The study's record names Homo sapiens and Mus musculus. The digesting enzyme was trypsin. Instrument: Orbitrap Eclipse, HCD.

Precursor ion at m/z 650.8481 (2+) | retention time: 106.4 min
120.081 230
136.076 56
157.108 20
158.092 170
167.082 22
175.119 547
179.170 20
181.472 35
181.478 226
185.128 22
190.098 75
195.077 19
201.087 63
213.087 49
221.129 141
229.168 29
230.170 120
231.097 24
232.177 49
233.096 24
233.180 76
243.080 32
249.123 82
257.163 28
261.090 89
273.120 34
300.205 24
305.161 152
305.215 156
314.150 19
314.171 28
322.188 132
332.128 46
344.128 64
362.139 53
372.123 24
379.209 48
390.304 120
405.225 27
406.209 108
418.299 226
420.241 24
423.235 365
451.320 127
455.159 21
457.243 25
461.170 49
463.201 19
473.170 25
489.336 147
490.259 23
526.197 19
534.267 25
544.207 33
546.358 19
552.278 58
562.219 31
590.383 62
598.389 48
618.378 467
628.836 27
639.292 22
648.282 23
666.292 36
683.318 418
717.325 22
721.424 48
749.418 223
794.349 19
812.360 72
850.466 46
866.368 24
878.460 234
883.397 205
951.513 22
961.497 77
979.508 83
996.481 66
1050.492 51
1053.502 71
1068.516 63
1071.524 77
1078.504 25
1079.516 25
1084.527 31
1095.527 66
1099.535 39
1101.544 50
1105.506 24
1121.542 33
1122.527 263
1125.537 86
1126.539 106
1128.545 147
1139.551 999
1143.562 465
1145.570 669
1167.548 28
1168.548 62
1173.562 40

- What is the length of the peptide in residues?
  Its length is 8 residues.

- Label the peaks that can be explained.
  120.08: immonium F | 157.11: y1-H2O | 158.09: y1-NH3 | 175.12: y1 | 201.09: internal AE | 213.09: internal ET-H2O | 221.13: internal TF-CO | 231.10: internal ET | 233.10: internal EM-CO | 243.08: internal EM-H2O | 249.12: internal TF | 261.09: internal EM | 305.16: y2-NH3 | 305.22: whole tag | 322.19: y2 | 332.13: internal AEM | 344.13: internal MET-H2O | 362.14: internal MET | 390.30: a1 | 405.23: y3-H2O | 406.21: y3-NH3 | 418.30: b1 | 423.24: y3 | 461.17: internal AEME | 489.34: b2 | 534.27: y4-H2O | 552.28: y4 | 590.38: a3 | 618.38: b3 | 666.29: y5-NH3 | 683.32: y5 | 721.42: a4 | 749.42: b4 | 794.35: y6-H2O | 812.36: y6 | 850.47: a5 | 866.37: y7-NH3 | 878.46: b5 | 883.40: y7 | 951.51: a6 | 961.50: b6-H2O | 979.51: b6

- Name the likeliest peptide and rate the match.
  (+304.21)-LAEMETFR (99%)

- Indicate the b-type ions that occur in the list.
  b1, b2, b3, b4, b5 and b6.